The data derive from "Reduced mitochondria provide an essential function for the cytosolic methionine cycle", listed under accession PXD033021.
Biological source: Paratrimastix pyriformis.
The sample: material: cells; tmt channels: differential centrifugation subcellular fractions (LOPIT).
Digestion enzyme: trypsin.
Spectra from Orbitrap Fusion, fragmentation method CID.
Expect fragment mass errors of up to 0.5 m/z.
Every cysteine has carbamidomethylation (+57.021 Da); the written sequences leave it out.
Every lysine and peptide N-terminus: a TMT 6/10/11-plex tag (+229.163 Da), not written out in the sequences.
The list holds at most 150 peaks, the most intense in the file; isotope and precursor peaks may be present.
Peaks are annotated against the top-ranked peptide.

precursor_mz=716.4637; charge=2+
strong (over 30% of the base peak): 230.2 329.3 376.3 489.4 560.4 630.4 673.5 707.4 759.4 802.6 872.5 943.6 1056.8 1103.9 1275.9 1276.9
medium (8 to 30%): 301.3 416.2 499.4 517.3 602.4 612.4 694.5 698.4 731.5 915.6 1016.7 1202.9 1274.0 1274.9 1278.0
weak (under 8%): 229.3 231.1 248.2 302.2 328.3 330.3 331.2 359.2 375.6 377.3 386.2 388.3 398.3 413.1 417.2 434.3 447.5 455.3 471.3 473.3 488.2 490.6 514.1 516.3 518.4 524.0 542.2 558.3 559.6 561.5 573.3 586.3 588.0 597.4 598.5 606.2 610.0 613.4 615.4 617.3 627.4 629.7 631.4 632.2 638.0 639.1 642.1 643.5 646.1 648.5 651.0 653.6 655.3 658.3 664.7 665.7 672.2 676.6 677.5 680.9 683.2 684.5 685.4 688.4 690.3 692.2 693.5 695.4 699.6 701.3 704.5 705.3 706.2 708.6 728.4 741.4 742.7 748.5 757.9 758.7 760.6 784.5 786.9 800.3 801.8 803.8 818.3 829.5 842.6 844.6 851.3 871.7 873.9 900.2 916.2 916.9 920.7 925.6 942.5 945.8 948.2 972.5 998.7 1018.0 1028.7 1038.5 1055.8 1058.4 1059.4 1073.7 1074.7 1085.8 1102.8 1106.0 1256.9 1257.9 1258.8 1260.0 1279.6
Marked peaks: a1 301.3; b1 329.3; y1 376.3; y1 M+1 377.3; a2 388.3; b2-H2O 398.3; b2 416.2; b2 M+1 417.2; y2 or a3 489.4; b3-H2O 499.4; b3 517.3; b3 M+1 518.4; y3 560.4; y3 M+1 561.5; a4 602.4; b4-H2O 612.4; b4-H2O M+1 613.4; b4 630.4; b4 M+1 631.4; y4 673.5; precursor-H2O^2+ 707.4; a5 731.5; b5 759.4; y5-H2O 784.5; y5 802.6; a6 844.6; b6 872.5; y6 915.6; b7 943.6; y7 1016.7; a8 1028.7; b8 1056.8; y8-H2O 1085.8; y8 1103.9
Best match: VSTLELALK
How sure: 99%
PTMs: only the fixed ones; Monoisotopic mass: 1430.9114 Da; Precursor error: +1.0 ppm; Protein: Mannose-1-phosphate guanylyltransferase (PAPYR_3504, A0ABQ8URW0); Location: 248-256; Species: Paratrimastix pyriformis; Stretches of unproven order: none